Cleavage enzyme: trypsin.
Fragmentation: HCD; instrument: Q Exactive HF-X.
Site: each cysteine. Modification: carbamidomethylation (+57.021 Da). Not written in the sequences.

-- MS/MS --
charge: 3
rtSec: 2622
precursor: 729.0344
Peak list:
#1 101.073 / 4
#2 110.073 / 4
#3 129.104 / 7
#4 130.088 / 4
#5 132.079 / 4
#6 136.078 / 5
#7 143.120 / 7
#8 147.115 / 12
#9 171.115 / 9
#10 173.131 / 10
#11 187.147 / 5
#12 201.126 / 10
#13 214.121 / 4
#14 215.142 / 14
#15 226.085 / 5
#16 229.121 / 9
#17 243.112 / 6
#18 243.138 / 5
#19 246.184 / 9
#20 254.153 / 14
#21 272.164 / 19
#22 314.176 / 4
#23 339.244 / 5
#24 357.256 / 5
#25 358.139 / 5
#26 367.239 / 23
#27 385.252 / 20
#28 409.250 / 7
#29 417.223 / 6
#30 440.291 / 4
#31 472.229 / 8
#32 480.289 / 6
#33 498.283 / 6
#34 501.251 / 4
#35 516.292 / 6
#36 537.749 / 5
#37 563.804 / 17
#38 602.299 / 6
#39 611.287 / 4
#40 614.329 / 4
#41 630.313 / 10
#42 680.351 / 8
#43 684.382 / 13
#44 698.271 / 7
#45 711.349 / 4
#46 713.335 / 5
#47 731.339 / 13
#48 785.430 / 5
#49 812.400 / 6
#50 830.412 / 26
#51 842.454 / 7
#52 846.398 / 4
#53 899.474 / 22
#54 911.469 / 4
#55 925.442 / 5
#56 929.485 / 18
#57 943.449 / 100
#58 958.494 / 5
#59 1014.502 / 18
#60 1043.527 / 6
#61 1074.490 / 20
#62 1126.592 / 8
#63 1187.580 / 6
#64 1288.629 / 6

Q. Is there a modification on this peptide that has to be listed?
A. No, none.

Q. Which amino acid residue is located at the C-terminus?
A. Lysine (K)

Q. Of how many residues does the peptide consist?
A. 20 residues in total.

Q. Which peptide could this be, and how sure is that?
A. SIYHTEVVNQDGGTGFAYVK
Estimated probability: 99%

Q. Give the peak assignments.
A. 830.412 is b7 | 899.474 is y9 | 1014.502 is y10 | 929.485 is b8 | 731.339 is b6 | 684.382 is y6 | 147.115 is y1 | 201.126 is b2 | 173.131 is a2 | 246.184 is y2 | 409.250 is y3 | 842.454 is y8 | 129.104 is y1-H2O | 1043.527 is b9 | 812.400 is b7-H2O | 480.289 is y4 | 602.299 is b5 | 785.430 is y7 | 136.078 is Y immonium | 358.139 is int NQD | 713.335 is b6-H2O | 501.251 is b4 | 101.073 is Q immonium | 110.073 is H immonium | 911.469 is b8-H2O | 130.088 is y1-NH3
Probable second peptide in the scan: AVTLMPSEGPDDVK (2+), giving 171.115 is b2 | 272.164 is b3 | 385.252 is b4 | 516.292 is b5 | 630.313 is y6 | 846.398 is y8 | 943.449 is y9 | 1074.490 is y10 | 1187.580 is y11 | 1288.629 is y12